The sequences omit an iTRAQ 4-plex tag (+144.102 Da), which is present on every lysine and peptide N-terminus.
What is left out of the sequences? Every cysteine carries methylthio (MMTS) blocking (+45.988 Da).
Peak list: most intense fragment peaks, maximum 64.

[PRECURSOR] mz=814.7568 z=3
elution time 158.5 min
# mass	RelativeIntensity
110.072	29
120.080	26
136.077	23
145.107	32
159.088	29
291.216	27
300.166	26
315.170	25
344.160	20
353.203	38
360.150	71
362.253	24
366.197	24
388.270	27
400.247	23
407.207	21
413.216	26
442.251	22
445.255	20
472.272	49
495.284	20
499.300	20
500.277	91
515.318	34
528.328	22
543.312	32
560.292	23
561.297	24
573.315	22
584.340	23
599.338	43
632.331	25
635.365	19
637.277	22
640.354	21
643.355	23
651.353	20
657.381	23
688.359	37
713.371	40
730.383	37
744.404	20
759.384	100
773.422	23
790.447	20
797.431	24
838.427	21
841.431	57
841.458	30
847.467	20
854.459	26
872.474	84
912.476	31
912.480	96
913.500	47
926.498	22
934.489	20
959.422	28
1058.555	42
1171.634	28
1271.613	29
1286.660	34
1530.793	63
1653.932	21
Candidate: AHFVNQAPFDLWLAQWQAR
Confidence: 0.99
Other candidates: none found
Mods: only the fixed ones | Calculated mass: 2441.2515 Da | Precursor mass error: -1.2 ppm | Share of listed intensity explained: 43% | Cleavages seen: 12 of 18 | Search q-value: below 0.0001 | Species: Acidithiobacillus ferrooxidans | Measured neutral mass: 2441.249 Da | Residues whose order the peaks leave open: A1-H2, N5-Q6, P8-F9, W16-R19
Peak identities: 110.072 = Imm-H | 120.080 = Imm-F | 353.203 = b2 | 413.216 = internal VNQA | 472.272 = a3 | 500.277 = b3 | 560.292 = y4 | 599.338 = b4 | 688.359 = y5 | 759.384 = y6 | 841.431 = b6 | 872.474 = y7 | 912.480 = b7 | 1058.555 = y8 | 1171.634 = y9 | 1271.613 = b10 | 1286.660 = y10 | 1530.793 = y12

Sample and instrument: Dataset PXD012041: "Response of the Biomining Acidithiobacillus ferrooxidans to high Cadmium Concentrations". The sample was taken from Acidithiobacillus ferrooxidans ATCC 53993. Recorded for this sample: strain: ATCC 53993; material: cells; itraq mix: control (114), adapted to 100 mM CdSO4 (115), 60 min shock in 75 mM CdSO4 (116). Peptides were produced with trypsin as the protease. MS used: TripleTOF 5600.